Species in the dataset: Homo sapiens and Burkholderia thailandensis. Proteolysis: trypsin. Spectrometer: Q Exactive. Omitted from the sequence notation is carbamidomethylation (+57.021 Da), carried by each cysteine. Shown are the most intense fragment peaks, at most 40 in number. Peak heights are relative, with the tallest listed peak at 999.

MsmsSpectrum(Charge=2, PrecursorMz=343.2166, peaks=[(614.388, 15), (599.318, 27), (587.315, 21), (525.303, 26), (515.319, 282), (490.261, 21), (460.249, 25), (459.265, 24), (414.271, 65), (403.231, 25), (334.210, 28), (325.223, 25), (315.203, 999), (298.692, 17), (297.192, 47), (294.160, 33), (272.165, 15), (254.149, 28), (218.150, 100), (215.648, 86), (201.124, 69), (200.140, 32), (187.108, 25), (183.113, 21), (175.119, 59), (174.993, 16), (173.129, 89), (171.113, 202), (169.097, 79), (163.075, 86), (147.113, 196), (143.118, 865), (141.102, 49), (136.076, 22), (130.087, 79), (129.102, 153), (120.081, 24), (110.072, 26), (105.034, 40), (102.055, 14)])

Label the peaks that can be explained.
147.113 -> y_1 | 218.150 -> y_2 | 315.203 -> y_3 | 414.271 -> y_4 | 515.319 -> y_5 | 614.388 -> y_6 | 171.113 -> b_2 | 129.102 -> y_1-H2O | 130.087 -> y_1-NH3 | 200.140 -> y_2-H2O | 201.124 -> y_2-NH3 | 297.192 -> y_3-H2O | 298.692 -> y_6-H2O^2 | 254.149 -> b_3-H2O | 143.118 -> a_2 | 334.210 -> parent-H2O^2 | 141.102 -> int. PA-CO | 169.097 -> int. PA

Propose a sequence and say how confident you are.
{"AVTVPAK": "confident"}